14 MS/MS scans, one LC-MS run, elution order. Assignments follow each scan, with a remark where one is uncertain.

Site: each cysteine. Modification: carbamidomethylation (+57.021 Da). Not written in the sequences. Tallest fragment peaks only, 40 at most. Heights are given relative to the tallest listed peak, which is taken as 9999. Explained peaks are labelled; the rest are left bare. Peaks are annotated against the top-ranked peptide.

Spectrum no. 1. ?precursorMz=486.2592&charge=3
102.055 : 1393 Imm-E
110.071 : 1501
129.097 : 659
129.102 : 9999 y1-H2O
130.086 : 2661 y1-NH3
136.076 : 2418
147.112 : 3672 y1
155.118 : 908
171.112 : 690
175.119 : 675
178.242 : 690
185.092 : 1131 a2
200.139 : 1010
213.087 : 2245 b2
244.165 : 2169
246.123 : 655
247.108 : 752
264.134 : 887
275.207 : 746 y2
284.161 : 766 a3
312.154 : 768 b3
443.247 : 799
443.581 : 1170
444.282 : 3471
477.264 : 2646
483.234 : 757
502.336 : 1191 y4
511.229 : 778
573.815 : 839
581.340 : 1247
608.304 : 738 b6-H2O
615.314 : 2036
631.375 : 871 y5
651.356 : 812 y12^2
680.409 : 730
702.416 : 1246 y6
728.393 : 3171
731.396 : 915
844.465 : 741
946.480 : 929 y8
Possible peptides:
  (+26.02)-EGVAKDEAENLKK 0.90
Precursor error: -0.8 ppm
Cleavages seen: 9 of 12
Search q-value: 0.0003
Protein's organism: Prevotella intermedia
Residues the ladder does not order: A4-K5, D6-E7, N10-L11

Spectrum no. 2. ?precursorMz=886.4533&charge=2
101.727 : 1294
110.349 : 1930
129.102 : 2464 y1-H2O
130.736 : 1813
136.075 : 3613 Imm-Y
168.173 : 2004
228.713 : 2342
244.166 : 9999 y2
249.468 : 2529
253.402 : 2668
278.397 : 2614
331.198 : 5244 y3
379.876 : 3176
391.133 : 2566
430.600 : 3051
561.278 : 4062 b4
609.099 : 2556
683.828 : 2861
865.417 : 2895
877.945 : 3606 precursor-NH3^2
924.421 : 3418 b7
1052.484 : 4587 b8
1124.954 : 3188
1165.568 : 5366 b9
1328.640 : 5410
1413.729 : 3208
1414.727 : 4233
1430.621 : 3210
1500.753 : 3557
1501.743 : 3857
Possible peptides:
  RVSW(+31.99)YAEQLYISPK 0.85
Precursor error: -1.1 ppm
Cleavages seen: 6 of 13
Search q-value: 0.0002
Residues the ladder does not order: R1-W4, Y5-E7, Y10-I11, P13-K14

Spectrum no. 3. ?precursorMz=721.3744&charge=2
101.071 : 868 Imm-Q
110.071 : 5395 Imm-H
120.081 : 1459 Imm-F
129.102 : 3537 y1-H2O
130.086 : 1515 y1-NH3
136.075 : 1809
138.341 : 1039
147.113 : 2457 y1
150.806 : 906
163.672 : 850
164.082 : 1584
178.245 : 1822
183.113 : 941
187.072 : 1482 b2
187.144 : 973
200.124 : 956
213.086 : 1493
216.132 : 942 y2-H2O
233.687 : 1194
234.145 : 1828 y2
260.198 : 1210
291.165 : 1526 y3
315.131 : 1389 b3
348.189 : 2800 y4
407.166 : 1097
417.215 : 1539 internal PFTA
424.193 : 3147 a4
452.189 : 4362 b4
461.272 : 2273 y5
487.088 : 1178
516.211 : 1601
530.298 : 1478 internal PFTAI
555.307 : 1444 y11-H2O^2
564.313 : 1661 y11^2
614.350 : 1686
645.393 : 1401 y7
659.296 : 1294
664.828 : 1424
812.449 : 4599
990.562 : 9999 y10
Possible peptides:
  N(+0.98)AQHPFTAIIGGSK 0.95
Precursor error: -1.3 ppm
Cleavages seen: 9 of 13
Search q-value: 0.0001
Protein's organism: Prevotella intermedia
Residues the ladder does not order: N1-A2, P5-T7, A8-I9

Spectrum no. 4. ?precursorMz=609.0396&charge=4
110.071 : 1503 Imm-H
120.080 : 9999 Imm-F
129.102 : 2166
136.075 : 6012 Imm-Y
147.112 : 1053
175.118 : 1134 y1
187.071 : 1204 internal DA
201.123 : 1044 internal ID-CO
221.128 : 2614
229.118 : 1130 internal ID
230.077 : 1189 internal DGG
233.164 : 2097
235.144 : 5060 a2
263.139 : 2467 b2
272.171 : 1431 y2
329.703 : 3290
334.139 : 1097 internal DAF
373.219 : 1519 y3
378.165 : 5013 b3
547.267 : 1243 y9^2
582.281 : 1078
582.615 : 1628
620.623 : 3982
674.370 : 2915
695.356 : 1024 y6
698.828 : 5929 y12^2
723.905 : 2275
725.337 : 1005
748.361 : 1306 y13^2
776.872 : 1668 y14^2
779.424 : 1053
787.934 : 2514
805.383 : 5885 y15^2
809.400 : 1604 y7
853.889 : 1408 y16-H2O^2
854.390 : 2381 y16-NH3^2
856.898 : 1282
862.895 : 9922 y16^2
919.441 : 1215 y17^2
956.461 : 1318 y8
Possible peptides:
  YVDAFIDGGVGYT(-18.01)HFNNAHTPR 0.85
Precursor error: -0.2 ppm
Cleavages seen: 15 of 21
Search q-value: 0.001
Residues the ladder does not order: Y1-V2, A4-F5, G11-T13, N17-H19

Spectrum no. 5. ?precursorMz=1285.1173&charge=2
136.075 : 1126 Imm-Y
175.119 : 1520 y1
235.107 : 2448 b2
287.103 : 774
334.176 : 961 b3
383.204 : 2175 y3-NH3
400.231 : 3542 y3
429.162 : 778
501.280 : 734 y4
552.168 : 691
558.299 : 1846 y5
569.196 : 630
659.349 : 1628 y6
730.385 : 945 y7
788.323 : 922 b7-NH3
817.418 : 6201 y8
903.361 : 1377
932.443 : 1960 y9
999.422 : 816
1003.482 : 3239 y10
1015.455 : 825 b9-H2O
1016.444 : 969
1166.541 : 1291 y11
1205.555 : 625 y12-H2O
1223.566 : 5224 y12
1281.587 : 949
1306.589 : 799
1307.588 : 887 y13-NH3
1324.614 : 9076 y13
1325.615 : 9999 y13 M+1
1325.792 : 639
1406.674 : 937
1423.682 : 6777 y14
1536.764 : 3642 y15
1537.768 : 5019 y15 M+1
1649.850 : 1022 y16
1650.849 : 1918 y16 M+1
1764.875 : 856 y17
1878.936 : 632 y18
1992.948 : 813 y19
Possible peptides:
  YAVENNNN(+0.98)LLVTGYADSATGTPQR 0.80
  YAVENNN(+0.98)NLLVTGYADSATGTPQR 0.05
The site of the modification is ambiguous.
Protein's organism: Prevotella intermedia

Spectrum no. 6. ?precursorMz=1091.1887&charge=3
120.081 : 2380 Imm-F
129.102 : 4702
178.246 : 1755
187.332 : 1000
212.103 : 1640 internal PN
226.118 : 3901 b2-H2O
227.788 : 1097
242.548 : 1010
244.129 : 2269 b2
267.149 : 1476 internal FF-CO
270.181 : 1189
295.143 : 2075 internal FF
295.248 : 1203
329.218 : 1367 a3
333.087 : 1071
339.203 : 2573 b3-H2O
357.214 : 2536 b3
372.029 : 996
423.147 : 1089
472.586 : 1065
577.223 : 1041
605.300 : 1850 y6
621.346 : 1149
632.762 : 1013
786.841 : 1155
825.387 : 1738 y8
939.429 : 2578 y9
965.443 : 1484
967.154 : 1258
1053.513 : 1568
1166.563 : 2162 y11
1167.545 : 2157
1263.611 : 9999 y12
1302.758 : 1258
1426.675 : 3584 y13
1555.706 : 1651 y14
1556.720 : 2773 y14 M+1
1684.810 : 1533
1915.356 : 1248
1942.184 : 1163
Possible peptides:
  DKLFFFVNFEDANKEYPNINGYGQTGSR selected as M+1 0.90
Cleavages seen: 9 of 27
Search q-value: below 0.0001
Residues the ladder does not order: D1-K2, F4-K14, N18-I19, G21-Y22, G23-R28

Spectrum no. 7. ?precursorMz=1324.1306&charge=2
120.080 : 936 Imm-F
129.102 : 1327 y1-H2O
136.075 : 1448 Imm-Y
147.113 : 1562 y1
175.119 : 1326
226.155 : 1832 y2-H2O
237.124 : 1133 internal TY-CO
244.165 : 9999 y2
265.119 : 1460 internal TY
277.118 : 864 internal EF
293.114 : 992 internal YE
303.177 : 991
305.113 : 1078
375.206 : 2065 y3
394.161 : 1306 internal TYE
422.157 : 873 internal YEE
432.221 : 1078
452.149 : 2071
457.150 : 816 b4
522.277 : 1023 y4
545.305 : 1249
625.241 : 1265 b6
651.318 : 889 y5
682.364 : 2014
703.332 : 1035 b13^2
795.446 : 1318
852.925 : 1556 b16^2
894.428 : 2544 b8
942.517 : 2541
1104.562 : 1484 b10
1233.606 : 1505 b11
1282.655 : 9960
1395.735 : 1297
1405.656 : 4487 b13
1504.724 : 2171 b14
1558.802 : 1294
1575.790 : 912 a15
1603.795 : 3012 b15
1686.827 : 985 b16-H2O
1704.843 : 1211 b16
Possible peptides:
  (-18.01)-EQCGPALRPIEGDVVTYEEFMPK 0.25

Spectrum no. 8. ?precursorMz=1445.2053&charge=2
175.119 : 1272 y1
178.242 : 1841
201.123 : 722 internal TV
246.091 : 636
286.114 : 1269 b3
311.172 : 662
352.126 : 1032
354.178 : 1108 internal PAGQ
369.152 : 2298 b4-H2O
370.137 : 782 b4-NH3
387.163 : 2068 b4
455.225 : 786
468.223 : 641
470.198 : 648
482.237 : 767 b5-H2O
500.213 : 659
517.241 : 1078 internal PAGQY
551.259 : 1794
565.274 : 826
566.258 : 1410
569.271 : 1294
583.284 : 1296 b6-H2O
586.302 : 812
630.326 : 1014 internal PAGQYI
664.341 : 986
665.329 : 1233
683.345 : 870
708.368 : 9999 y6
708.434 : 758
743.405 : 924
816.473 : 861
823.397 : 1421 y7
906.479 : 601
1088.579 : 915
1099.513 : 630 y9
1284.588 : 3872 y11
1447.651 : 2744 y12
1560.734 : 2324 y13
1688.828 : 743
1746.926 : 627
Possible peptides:
  NGNTITVPAGQYILYGQFEDGE(+14.02)YGIR 0.35

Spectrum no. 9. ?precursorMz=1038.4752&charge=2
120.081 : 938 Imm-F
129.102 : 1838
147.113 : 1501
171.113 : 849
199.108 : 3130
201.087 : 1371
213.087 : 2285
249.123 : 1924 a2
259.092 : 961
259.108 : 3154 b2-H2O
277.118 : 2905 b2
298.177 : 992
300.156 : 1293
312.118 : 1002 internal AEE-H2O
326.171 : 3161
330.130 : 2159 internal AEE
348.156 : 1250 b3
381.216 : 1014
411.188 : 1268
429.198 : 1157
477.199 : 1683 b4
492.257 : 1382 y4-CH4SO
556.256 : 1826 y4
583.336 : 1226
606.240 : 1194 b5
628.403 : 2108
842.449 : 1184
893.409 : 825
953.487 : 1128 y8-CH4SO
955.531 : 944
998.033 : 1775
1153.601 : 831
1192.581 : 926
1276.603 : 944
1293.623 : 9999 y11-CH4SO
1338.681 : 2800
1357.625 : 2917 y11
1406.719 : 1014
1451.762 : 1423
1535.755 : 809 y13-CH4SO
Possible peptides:
  (+42.01)-SFAEELPNENTFVSFM(+15.99)R 0.40

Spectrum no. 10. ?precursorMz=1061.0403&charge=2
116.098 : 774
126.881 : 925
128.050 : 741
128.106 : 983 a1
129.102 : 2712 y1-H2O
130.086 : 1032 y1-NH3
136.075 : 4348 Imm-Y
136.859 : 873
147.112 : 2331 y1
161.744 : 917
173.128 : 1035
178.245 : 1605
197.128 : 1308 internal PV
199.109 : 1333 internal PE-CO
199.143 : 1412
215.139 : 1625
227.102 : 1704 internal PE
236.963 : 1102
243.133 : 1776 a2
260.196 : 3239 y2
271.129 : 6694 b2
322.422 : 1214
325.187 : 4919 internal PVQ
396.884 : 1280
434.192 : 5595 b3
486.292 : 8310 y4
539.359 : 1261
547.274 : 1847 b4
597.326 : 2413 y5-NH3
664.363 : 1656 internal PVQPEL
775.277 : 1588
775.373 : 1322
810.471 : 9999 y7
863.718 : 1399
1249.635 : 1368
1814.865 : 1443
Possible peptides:
  (+42.01)-LDYISGTNEYIPVQPELK 0.40

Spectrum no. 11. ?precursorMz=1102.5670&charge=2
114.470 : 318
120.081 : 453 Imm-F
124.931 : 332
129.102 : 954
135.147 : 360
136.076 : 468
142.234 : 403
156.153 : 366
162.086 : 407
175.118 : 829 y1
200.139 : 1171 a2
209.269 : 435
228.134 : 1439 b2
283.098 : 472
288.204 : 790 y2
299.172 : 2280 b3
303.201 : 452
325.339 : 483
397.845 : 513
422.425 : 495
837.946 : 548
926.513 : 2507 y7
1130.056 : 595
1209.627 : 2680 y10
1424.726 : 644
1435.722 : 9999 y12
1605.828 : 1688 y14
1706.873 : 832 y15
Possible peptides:
  NIAAQTGIPEPADW(+3.99)FSTLLR 0.35

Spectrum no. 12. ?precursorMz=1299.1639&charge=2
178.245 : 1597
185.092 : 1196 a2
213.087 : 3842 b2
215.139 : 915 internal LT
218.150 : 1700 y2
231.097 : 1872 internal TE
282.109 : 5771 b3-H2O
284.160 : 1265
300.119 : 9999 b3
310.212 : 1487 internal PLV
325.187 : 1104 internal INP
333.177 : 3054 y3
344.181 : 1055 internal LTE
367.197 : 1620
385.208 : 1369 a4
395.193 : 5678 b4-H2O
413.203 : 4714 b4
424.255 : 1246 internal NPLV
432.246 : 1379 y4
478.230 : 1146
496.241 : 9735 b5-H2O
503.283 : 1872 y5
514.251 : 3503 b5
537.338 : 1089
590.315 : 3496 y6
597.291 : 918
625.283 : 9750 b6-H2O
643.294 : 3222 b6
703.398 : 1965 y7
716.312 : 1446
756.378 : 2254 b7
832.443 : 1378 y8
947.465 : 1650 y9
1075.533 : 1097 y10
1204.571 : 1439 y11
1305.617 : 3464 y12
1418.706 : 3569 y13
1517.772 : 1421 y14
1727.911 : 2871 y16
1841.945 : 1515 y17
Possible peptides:
  (+26.02)-DASLTEINPLVITEQDELSAVDAK 0.90
Precursor error: +0.5 ppm
Cleavages seen: 20 of 23
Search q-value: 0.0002
Protein's organism: Prevotella intermedia
Residues the ladder does not order: D1-A2, P9-L10, A23-K24

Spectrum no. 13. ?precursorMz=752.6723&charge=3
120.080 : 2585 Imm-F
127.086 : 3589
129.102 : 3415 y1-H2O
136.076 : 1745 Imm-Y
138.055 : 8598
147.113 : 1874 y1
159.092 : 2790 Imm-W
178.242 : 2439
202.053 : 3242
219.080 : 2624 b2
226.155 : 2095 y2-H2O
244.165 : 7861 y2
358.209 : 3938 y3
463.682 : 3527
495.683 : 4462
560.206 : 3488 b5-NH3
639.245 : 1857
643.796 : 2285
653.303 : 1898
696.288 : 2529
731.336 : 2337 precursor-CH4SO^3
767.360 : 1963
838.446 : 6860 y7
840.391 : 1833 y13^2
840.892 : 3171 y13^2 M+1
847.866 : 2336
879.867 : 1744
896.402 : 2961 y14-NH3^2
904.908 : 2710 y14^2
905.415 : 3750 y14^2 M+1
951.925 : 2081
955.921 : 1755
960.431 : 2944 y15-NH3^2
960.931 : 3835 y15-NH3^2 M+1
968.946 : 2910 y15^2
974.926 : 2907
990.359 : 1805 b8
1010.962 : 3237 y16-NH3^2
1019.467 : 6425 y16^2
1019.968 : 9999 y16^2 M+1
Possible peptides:
  AM(+15.99)TQEFIDEWLGYFINPK + a calcium ion in place of two protons (+37.947 Da) (site open) 0.90

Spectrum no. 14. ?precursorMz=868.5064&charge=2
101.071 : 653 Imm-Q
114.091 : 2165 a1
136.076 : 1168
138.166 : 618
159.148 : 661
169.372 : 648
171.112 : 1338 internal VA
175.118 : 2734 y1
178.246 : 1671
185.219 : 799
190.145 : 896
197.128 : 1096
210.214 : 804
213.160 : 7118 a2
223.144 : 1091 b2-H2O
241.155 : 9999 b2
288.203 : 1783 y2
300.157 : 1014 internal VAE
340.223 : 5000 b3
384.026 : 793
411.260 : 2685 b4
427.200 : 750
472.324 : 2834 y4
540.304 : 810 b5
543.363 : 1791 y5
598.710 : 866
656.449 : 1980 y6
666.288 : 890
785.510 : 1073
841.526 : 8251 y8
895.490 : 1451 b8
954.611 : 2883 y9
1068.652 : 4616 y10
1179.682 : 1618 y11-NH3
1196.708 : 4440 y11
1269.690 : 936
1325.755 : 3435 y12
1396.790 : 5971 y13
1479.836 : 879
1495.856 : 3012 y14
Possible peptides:
  (+42.01)-VVVAEQNLGQLAALLR 0.80

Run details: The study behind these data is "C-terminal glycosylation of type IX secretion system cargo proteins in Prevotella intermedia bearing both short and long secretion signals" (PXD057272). Sample organism: Prevotella intermedia ATCC 25611 = DSM 20706. The sample: strain: ATCC 25611; medium: brain-heart infusion and tryptic soy broth with hemin, vitamin K and cysteine; time: 24 h growth. Protein cleavage by trypsin. Data acquired on Orbitrap Fusion Lumos.